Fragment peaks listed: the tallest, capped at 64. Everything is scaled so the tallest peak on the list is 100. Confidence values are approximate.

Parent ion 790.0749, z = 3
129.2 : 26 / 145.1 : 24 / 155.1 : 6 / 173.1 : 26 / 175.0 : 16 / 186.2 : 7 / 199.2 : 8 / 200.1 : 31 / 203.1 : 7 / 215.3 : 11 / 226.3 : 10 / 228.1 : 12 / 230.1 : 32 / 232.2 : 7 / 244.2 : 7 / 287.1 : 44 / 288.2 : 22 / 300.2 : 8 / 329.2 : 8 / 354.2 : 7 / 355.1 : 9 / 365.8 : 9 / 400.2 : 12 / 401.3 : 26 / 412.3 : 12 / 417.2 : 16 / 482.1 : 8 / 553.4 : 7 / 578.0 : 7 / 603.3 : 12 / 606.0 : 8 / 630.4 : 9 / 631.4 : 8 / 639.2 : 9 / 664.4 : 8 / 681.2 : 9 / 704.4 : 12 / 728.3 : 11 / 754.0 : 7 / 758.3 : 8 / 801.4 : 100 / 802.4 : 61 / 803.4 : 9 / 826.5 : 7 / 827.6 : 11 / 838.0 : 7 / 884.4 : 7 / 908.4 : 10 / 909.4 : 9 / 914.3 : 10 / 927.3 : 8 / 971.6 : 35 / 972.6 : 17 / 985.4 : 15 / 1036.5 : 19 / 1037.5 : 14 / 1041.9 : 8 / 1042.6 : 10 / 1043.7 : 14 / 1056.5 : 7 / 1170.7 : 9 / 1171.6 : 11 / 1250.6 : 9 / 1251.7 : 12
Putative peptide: TANITTDKPQGAGAAGLPTADELR
Assignment confidence: very strong
Formula: C99H166N30O37; Calculated mass: 2367.2030 Da; Mass error: -0.1 ppm; Intensity explained: 52%; Bonds covered: 15 of 23; Source protein: aldehyde dehydrogenase (NAD(+)) (pcd, I7G4T8); Observed mass: 2367.203 Da
Marked peaks:
129.2 : 26 = n/a / 145.1 : 24 = a2 / 155.1 : 6 = b2-H2O / 173.1 : 26 = b2 / 175.0 : 16 = y1 / 186.2 : 7 = n/a / 199.2 : 8 = n/a / 200.1 : 31 = n/a / 203.1 : 7 = n/a / 215.3 : 11 = n/a / 226.3 : 10 = n/a / 228.1 : 12 = n/a / 230.1 : 32 = n/a / 232.2 : 7 = n/a / 244.2 : 7 = n/a / 287.1 : 44 = b3 / 288.2 : 22 = y2 / 300.2 : 8 = n/a / 329.2 : 8 = n/a / 354.2 : 7 = n/a / 355.1 : 9 = n/a / 365.8 : 9 = n/a / 400.2 : 12 = b4 / 401.3 : 26 = y7²⁺ / 412.3 : 12 = n/a / 417.2 : 16 = y3 / 482.1 : 8 = n/a / 553.4 : 7 = n/a / 578.0 : 7 = n/a / 603.3 : 12 = y5 / 606.0 : 8 = n/a / 630.4 : 9 = n/a / 631.4 : 8 = n/a / 639.2 : 9 = n/a / 664.4 : 8 = n/a / 681.2 : 9 = n/a / 704.4 : 12 = y6 / 728.3 : 11 = b16²⁺ / 754.0 : 7 = n/a / 758.3 : 8 = n/a / 801.4 : 100 = y7 / 802.4 : 61 = y7+i / 803.4 : 9 = n/a / 826.5 : 7 = y17²⁺ / 827.6 : 11 = n/a / 838.0 : 7 = n/a / 884.4 : 7 = y18²⁺ / 908.4 : 10 = n/a / 909.4 : 9 = n/a / 914.3 : 10 = n/a / 927.3 : 8 = n/a / 971.6 : 35 = y9 / 972.6 : 17 = y9+i / 985.4 : 15 = y20²⁺ / 1036.5 : 19 = n/a / 1037.5 : 14 = n/a / 1041.9 : 8 = y21²⁺ / 1042.6 : 10 = y10 / 1043.7 : 14 = n/a / 1056.5 : 7 = n/a / 1170.7 : 9 = y12 / 1171.6 : 11 = n/a / 1250.6 : 9 = n/a / 1251.7 : 12 = n/a

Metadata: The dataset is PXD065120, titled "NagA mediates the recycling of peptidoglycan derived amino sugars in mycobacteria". Species of origin: Mycolicibacterium smegmatis. Proteins were proteolysed with trypsin. Instrument = Orbitrap Fusion. MS2 resolution: low (0.5 m/z tolerance).